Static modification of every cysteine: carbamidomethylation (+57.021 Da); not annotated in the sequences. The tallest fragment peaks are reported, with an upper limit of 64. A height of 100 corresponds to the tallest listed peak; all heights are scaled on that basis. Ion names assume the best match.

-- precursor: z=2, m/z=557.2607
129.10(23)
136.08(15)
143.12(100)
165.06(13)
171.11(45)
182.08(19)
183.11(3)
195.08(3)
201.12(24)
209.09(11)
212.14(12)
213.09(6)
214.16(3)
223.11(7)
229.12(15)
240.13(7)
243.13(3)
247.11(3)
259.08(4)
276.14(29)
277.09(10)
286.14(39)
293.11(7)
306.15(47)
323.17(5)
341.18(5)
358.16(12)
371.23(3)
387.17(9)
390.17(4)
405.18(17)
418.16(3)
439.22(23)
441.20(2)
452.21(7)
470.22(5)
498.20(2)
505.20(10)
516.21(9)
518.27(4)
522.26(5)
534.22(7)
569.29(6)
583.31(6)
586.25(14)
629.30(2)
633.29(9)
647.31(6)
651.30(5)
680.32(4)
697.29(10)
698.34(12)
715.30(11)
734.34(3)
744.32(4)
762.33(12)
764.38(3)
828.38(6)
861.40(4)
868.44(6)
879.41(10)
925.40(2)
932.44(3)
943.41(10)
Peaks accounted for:
mz,ion
143.12,a2
171.11,b2
286.14,b3
276.14,internal-M(ox)K
201.12,internal-LD-28
439.22,y3
182.08,y1
405.18,internal-EM(ox)K
229.12,internal-LD
136.08,imm(Y)
586.25,y4
358.16,internal-DLE
715.30,y5
879.41,y7-64
697.29,y5-18
505.20,internal-DLEM(ox)
943.41,y7
277.09,internal-EM(ox)
387.17,internal-EM(ox)K-18
534.22,internal-EM(ox)KE
293.11,y2-18
828.38,y6
868.44,b8-64
522.26,y4-64
651.30,y5-64
259.08,internal-EM(ox)-18
518.27,internal-LEM(ox)K
390.17,internal-LEM(ox)
764.38,y6-64
243.13,internal-LE
932.44,b8
925.40,y7-18
Candidate sequences:
#1 GLDLEM(ox)KEY [99%]
PTMs: oxidation on M6 | Monoisotopic mass: 1112.5060 Da | Backbone bonds with an ion: 6 of 8 | Protein match: Uncharacterized protein C44B7.5 (C44B7.5, Q18594) | Taxon: Caenorhabditis elegans | Precursor neutral mass: 1112.507 Da

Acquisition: Sampled organism(s): Caenorhabditis elegans. The study asks whether the disordered C-terminal domain of the synaptonemal complex protein SYP-4 carries phosphorylation sites that regulate meiotic crossovers in C. elegans. HA-tagged SYP-4 was immunoprecipitated from meiotic nuclei of synchronised young adults (three biological replicates; two trypsin-digested, one chymotrypsin-digested) and analysed for phosphosites. There are no treatment or genotype comparisons. Experimental condition: strain: syp-4::ha(ie29); gfp::cosa-1(meIs8); genotype: HA-tagged SYP-4, GFP-tagged COSA-1; material: meiotic nuclei from germline; time: young adult (48 hours after L1); medium: peptone-enriched nematode growth medium with E. coli OP50; treatment: bait: anti-HA antibody (SYP-4::HA); extract: anti-HA immunoprecipitation, in-gel digestion. The digest was prepared with chymotrypsin.